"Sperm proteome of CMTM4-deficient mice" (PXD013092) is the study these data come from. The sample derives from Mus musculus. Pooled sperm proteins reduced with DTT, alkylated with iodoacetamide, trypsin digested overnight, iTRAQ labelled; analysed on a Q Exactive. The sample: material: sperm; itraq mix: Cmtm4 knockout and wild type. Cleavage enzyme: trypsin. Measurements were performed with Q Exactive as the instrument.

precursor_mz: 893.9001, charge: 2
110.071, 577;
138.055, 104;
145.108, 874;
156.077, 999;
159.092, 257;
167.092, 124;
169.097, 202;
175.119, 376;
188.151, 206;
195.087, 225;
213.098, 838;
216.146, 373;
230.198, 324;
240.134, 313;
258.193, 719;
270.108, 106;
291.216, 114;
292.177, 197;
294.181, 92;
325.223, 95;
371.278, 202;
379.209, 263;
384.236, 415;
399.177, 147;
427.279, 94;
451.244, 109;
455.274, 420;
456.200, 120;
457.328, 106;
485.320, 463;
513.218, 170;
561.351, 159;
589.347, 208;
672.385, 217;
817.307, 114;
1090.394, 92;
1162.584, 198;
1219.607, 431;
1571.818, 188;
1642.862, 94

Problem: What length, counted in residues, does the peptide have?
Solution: 16 residues.

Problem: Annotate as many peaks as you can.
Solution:
y1: 156.077
cleaved tag: 145.108
y2: 213.098
b1: 258.193
H immonium: 110.071
b3: 485.320
a1: 230.198
W immonium: 159.092
y2-H2O: 195.087
b2: 371.278
y5: 513.218
y3: 399.177
y4: 456.200
y8: 817.307
a3: 457.328
int. PDG: 270.108
y11: 1090.394

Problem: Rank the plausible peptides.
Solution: (+144.10)-LINPDGSESGC(+57.02)GGWGH, 99%

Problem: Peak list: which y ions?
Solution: y1, y2, y3, y4, y5, y8 and y11.

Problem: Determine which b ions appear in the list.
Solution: b1, b2 and b3.